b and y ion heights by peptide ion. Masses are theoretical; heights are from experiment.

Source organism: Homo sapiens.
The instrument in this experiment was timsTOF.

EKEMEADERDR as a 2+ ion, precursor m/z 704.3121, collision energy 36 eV
387.187 92 b3
575.290 100 y4
718.308 41 b6
761.354 54 y6
833.335 96 b7
962.377 58 b8
1118.478 30 b9
1233.505 50 b10

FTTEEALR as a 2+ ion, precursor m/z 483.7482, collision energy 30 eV
359.240 15 y3
488.283 36 y4
617.325 34 y5
718.373 100 y6
819.421 31 y7

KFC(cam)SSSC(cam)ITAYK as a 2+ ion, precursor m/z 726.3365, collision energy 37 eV
276.171 100 b2
381.213 53 y3
482.261 40 y4
697.297 58 b6
842.408 78 y7
857.328 72 b7
970.412 34 b8
1016.472 64 y9
1071.460 52 b9
1142.497 47 b10
1176.502 57 y10
1305.560 29 b11
1323.571 8 y11

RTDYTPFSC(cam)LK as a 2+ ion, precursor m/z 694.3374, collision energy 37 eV
507.260 100 y4
536.246 91 b4
637.294 51 b5
751.381 75 y6
852.428 71 y7
881.415 47 b7
968.447 48 b8
1015.492 79 y8
1128.478 55 b9